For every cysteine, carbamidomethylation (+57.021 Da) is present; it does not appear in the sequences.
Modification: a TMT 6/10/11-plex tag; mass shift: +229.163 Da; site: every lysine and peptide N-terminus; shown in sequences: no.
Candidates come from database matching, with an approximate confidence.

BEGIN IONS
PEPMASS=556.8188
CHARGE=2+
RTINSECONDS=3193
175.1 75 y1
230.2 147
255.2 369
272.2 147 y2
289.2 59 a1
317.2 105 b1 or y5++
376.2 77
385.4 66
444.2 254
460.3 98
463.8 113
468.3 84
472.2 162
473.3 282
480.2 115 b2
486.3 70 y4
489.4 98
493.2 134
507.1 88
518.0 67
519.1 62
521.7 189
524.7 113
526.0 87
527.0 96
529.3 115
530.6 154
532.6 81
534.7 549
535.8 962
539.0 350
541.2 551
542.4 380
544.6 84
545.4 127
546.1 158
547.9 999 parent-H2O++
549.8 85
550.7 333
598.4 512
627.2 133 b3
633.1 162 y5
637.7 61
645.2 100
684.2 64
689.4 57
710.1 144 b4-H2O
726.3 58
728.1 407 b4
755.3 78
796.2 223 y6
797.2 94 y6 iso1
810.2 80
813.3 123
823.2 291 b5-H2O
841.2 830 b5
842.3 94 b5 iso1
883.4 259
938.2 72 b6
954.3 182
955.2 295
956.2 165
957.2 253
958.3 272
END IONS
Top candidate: SYFTIPR (99%)
Modified residues: only the fixed ones | Elemental formula: C50[13C]4H82N11[15N]O13 | Calculated monoisotopic mass: 1111.6229 Da | Precursor error: +0.1 ppm | Intensity explained: 31% | Cleavages seen: 6 of 6 | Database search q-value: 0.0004 | Protein match: Segment polarity protein dishevelled homolog DVL-1 (Dvl1, P51141) | Position in protein: 345-351 | Taxon: Mus musculus

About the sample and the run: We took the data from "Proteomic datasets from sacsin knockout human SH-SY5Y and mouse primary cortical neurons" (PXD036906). In terms of species, the sample is from Mus musculus. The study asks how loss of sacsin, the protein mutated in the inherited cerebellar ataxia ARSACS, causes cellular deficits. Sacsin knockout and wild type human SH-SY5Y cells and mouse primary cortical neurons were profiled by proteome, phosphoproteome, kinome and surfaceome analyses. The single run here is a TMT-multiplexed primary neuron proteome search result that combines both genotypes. Digest: trypsin. These are CID spectra. Fragments were measured at unit resolution, so match them within 0.5 m/z.